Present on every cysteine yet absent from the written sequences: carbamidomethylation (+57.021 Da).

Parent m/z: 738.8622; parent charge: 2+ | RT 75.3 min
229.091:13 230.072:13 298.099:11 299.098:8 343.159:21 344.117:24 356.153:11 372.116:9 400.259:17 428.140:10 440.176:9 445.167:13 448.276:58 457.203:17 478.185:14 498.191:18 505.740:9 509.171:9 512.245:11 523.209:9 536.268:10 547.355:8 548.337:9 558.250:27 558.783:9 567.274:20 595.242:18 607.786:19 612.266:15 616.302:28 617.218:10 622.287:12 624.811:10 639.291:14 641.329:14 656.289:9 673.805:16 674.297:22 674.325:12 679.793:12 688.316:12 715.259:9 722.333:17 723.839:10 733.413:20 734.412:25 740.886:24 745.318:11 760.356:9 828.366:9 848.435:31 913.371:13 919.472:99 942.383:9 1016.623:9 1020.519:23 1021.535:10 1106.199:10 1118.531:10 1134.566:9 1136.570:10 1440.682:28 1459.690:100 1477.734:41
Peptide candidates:
1. LDNNTADDAVTTVK: 0.99
Molecular formula: C60H101N17O26
Calculated monoisotopic mass: 1475.7104 Da
Mass error: -0.4 ppm
Backbone bonds with an ion: 7 of 13
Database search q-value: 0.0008
Termini: one end was not made by the enzyme
Residues whose order the peaks leave open: L1-D2, D8-V10, T11-K14
Ions assigned:
919.47: y9
448.28: y4
848.44: y8
616.30: y12-NH3²⁺
558.25: b5
344.12: internal-DNN
1020.52: y10
343.16: b3
733.41: y7
457.20: b4
673.81: y13-NH3²⁺
612.27: b6-NH3
445.17: internal-DNNT
624.81: y12²⁺
440.18: b4-NH3
558.78: y11-H2O²⁺
1134.57: y11

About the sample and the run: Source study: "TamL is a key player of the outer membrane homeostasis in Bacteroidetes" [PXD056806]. This one is from Flavobacterium johnsoniae. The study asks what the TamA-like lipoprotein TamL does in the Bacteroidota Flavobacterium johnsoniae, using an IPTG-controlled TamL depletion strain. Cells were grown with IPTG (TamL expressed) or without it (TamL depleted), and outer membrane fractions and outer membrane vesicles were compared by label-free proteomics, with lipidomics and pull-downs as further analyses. Sample details: medium: CYE medium. Protein cleavage by trypsin. Mass spectrometer used: timsTOF Pro.